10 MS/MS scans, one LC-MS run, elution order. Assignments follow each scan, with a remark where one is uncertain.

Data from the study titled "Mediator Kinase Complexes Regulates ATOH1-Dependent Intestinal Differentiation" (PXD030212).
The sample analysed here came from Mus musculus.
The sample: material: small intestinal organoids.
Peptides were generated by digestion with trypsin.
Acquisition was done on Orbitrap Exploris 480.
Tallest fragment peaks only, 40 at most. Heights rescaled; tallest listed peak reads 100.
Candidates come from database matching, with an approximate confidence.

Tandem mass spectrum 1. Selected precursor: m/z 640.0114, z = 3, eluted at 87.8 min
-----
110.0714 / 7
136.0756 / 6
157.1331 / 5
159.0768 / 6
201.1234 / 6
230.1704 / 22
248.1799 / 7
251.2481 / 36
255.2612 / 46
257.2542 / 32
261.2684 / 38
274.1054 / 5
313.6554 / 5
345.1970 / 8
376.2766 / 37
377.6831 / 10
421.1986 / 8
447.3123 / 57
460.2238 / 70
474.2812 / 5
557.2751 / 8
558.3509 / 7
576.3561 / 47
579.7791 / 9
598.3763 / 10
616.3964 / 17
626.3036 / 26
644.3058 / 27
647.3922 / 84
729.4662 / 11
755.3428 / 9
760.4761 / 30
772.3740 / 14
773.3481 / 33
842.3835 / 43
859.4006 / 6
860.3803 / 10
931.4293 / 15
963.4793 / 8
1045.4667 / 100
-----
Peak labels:
- 376.28: y1 +K(tmt)
- 447.31: y2 +A
- 576.36: y3 +E
- 647.39: y4 +A
- 760.48: y5 +L
- 345.20: b1 +(tmt)-D
- 460.22: b2 +D
- 557.28: b3 +P
- 644.31: b4 +S
- 773.35: b5 +Q(deam)
- 860.38: b6 +S
- 931.43: b7 +A
- 1045.47: b8 +N
- 558.35: y3-H2O
- 626.30: b4-H2O
- 755.34: b5-H2O
- 842.38: b6-H2O
- 159.08: int SA
- 230.17: intact tag
Ranked matches: {"(tmt)-DDPSQ(deam)SANLLAEAK(tmt)": "98%"}
Chemical formula: C76[13C]8H138N18[15N]2O30
Precursor error: +1.4 ppm
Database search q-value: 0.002
Order taken from the database: none

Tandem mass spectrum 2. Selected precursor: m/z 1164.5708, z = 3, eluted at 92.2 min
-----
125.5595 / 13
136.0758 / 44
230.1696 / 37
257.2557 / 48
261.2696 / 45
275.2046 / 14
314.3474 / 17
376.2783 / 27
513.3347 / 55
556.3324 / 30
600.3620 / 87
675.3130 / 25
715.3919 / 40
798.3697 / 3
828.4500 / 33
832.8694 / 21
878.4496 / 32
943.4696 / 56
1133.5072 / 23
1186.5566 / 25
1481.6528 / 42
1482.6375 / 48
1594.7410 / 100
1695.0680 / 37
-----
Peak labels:
- 376.28: y1 +K(tmt)
- 513.33: y2 +H
- 600.36: y3 +S
- 715.39: y4 +N(deam)
- 878.45: y5 +Y
- 556.33: b3 +(tmt)-TPQ
- 828.45: b6 +NSA
- 943.47: b7 +D
- 1481.65: b11
- 1594.74: b12 +L
- 1186.56: b9-H2O
- 136.08: Y immonium
- 230.17: intact tag
Ranked matches: {"(tmt)-TPQNSADC(cam)TYNLSSTLTLTSTQYN(deam)SHK(tmt)": "90%"}
Chemical formula: C142[13C]8H237N37[15N]2O54S
Precursor error: -0.6 ppm
Order taken from the database: T1-Q3, N4-A6, C8-N11, S13-Q22

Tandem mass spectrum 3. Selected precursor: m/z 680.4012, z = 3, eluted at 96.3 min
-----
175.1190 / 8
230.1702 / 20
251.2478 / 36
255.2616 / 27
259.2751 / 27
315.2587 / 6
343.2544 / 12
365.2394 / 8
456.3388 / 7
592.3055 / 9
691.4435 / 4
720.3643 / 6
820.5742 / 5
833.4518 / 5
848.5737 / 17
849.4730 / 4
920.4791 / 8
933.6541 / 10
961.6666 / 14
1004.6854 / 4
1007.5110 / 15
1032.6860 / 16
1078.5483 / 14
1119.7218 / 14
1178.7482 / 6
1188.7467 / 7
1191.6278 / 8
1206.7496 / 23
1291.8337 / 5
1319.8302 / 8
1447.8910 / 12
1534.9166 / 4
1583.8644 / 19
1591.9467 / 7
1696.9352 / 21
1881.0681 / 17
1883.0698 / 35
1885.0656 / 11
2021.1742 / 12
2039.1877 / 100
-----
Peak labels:
- 175.12: y1 +R
- 833.45: y7
- 1583.86: y15
- 1696.94: y16 +I
- 343.25: b1 +(tmt)-L
- 456.34: b2 +I
- 1206.75: b10
- 1188.75: b10-H2O
- 315.26: a1
- 1178.75: a10
- 2039.19: p
- 230.17: intact tag
Ranked matches: {"(tmt)-LIILANGGPQGLVQ(deam)IM(ox)R": "15%", "(tmt)-LSEK(tmt)SGSC(cam)LSK(tmt)R": "15%"}

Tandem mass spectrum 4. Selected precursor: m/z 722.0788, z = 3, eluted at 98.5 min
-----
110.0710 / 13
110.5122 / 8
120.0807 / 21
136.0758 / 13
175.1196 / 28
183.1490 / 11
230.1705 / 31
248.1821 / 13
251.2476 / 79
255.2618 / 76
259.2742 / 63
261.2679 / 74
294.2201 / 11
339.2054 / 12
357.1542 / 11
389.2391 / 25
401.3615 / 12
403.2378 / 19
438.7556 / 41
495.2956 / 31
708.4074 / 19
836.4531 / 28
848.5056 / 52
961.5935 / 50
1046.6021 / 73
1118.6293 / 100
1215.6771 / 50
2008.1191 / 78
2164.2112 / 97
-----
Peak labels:
- 175.12: y1 +R
- 708.41: y6
- 1046.60: y9 +PIQ
- 294.22: b1 2+ +(tmt)-K(tmt)
- 120.08: F immonium
- 230.17: intact tag
Ranked matches: {"(tmt)-K(tmt)GC(cam)ALEPIQSVSFLR as its M+1 isotope": "75%"}

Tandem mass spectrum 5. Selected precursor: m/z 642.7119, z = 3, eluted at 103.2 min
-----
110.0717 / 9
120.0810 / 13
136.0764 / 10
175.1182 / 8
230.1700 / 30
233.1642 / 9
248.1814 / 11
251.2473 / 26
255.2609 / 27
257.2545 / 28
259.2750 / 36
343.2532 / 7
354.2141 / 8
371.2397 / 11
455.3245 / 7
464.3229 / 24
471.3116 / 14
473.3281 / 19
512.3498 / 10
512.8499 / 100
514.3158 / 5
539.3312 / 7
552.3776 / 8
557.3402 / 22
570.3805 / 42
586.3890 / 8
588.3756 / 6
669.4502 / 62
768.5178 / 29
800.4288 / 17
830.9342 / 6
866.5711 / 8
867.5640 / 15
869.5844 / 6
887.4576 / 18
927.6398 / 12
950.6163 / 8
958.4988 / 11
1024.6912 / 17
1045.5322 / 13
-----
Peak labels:
- 175.12: y1 +R
- 371.24: y3 +PV
- 557.34: y5 +SV
- 800.43: y8 +GAN(deam)
- 887.46: y9 +S
- 958.50: y10 +A
- 1045.53: y11 +S
- 343.25: b1 +(tmt)-I
- 471.31: b2 +Q
- 570.38: b3 +V
- 669.45: b4 +V
- 768.52: b5 +V
- 354.21: y3-NH3
- 539.33: y5-H2O
- 552.38: b3-H2O
- 950.62: b7-H2O
- 230.17: intact tag
Ranked matches: {"(tmt)-IQVVVLSASGAN(deam)SVPVR": "98%"}
Chemical formula: C82[13C]4H149N22[15N]O26
Precursor error: -0.5 ppm
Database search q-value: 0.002
Order taken from the database: G10-N12, S13-V14, P15-V16

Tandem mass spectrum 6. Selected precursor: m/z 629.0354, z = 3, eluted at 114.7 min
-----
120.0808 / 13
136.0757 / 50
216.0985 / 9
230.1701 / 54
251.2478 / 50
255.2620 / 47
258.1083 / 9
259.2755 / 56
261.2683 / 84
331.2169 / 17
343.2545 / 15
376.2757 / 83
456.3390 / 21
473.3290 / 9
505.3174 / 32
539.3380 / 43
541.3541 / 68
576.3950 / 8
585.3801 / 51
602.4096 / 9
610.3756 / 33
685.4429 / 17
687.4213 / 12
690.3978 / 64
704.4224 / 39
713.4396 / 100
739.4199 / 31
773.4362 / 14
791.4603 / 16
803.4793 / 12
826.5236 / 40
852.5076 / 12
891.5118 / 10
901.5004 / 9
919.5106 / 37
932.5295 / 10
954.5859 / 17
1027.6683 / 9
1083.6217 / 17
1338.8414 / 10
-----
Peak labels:
- 376.28: y1 +K(tmt)
- 539.34: y2 +Y
- 610.38: y3 +A
- 739.42: y4 +Q(deam)
- 852.51: y5 +L
- 331.22: b1 +(tmt)-T
- 541.35: b3 +PL
- 704.42: b4 +Y
- 791.46: b5 +S
- 919.51: b6 +Q
- 773.44: b5-H2O
- 901.50: b6-H2O
- 891.51: a6
- 136.08: Y immonium
- 230.17: intact tag
Ranked matches: {"(tmt)-TPLYSQLLQ(deam)AYK(tmt) as its M+1 isotope": "90%"}
Chemical formula: C83[13C]8H144N16[15N]2O24
Order taken from the database: P2-L3

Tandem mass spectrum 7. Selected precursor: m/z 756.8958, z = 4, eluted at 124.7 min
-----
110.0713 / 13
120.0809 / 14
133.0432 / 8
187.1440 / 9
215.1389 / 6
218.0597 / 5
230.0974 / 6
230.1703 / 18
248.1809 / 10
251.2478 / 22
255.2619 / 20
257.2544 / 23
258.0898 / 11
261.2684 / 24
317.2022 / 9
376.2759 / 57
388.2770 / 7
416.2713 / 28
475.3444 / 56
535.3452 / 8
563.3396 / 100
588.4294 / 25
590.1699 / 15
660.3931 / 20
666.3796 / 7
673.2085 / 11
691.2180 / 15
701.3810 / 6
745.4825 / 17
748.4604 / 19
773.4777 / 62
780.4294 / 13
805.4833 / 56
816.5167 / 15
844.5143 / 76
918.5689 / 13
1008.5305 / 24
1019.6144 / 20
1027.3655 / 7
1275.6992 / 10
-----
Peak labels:
- 376.28: y1 +K(tmt)
- 475.34: y2 +V
- 588.43: y3 +L
- 748.46: y4 +C(cam)
- 805.48: y5 +G
- 918.57: y6 +L
- 1019.61: y7 +T
- 317.20: b1 +(tmt)-S
- 416.27: b2 +V
- 563.34: b3 +F
- 660.39: b4 +P
- 773.48: b5 +L
- 844.51: b6 +A
- 388.28: a2
- 535.35: a3
- 745.48: a5
- 816.52: a6
- 187.14: int TL-CO
- 215.14: int TL
- 218.06: int C(cam)G
- 230.10: int PC(cam)-CO
- 258.09: int PC(cam)
- 590.17: int PC(cam)C(cam)GD
- 691.22: int PC(cam)C(cam)GDT
- 120.08: F immonium
- 133.04: C(cam) immonium
- 230.17: intact tag
Ranked matches: {"(tmt)-SVFPLAPC(cam)C(cam)GDTPSSTVTLGC(cam)LVK(tmt)": "99%"}
Chemical formula: C126[13C]8H220N30[15N]2O40S3
Precursor error: +0.2 ppm
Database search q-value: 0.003
Order taken from the database: P7-V17

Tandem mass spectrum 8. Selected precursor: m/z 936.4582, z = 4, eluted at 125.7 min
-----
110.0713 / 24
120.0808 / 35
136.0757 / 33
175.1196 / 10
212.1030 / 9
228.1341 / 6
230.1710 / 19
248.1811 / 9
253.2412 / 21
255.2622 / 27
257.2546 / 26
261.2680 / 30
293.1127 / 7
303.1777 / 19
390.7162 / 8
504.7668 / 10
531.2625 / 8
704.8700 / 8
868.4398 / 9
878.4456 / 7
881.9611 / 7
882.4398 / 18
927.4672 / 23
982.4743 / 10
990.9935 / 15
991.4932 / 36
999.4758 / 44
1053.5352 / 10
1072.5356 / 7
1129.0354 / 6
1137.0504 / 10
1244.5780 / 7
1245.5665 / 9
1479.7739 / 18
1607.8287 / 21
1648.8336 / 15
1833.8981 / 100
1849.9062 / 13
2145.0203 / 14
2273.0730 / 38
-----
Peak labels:
- 175.12: y1 +R
- 303.18: y2 +Q
- 999.48: y8
- 1244.58: y10 +NM
- 531.26: b3 +(tmt)-ADN(deam)
- 1648.83: b10
- 1833.90: b12 +NA
- 990.99: b13 2+ +F
- 1072.54: b14 2+ +Y
- 2273.07: b15 +E
- 1137.05: b15 2+
- 982.47: y8-NH3
- 212.10: int PN
- 228.13: int LN
- 293.11: int YE
- 120.08: F immonium
- 136.08: Y immonium
- 230.17: intact tag
Ranked matches: {"(tmt)-ADN(deam)NFNK(tmt)EQQNAFYEILNMPNLNEEQR": "80%"}

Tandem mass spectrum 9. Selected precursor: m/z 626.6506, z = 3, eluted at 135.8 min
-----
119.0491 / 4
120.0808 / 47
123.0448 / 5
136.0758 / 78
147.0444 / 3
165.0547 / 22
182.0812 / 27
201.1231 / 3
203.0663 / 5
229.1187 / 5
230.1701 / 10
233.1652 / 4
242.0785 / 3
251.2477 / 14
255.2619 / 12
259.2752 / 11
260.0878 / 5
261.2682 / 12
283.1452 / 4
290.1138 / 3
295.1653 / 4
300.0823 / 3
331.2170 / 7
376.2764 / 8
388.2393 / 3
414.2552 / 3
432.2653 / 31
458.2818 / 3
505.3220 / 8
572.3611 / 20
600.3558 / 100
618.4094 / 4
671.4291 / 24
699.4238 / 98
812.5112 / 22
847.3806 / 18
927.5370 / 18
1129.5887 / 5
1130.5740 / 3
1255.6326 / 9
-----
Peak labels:
- 182.08: y1 +Y
- 295.17: y2 +L
- 331.22: b1 +(tmt)-T
- 432.27: b2 +T
- 600.36: b4 +PA
- 699.42: b5 +V
- 812.51: b6 +L
- 927.54: b7 +D
- 1129.59: b9 +SD
- 414.26: b2-H2O
- 1255.63: b11-H2O
- 572.36: a4
- 671.43: a5
- 201.12: int LD-CO
- 203.07: int DS
- 229.12: int LD
- 242.08: int SDG-H2O
- 260.09: int SDG
- 120.08: F immonium
- 136.08: Y immonium
- 230.17: intact tag
Ranked matches: {"(tmt)-TTPAVLDSDGSYFLY": "99%"}
Chemical formula: C84[13C]4H129N16[15N]O28
Precursor error: +0.1 ppm
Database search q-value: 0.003
Order taken from the database: P3-A4, S8-D9, G10-F13

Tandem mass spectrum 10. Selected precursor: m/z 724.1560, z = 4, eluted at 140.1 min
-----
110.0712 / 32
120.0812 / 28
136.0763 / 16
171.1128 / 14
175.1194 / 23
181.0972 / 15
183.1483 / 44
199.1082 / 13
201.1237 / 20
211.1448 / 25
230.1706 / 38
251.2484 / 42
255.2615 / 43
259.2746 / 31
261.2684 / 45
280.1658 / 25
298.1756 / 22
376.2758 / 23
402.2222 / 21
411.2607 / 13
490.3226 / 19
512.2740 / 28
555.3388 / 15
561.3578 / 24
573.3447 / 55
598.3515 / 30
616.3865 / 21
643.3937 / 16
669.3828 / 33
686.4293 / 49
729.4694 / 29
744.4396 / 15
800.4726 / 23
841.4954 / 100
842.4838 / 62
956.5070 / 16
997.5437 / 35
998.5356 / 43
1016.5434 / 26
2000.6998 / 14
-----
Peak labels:
- 175.12: y1 +R
- 643.39: y5
- 744.44: y6 +T
- 841.50: y7 +P
- 956.51: y8 +D
- 573.34: b3 +(tmt)-EIT
- 686.43: b4 +I
- 800.47: b5 +N
- 1016.54: b7 +Q(deam)S
- 555.34: b3-H2O
- 998.54: b7-H2O
- 280.17: int PLS-H2O
- 298.18: int PLS
- 512.27: int PLSVD
- 230.17: intact tag
Ranked matches: {"(tmt)-EITINQ(deam)SLLAPLSVDIDPTIQQVR": "85%"}
Chemical formula: C125[13C]4H218N31[15N]O42
Precursor error: -2.1 ppm
Order taken from the database: E1-T3, Q6-S7, L8-I16, I20-V23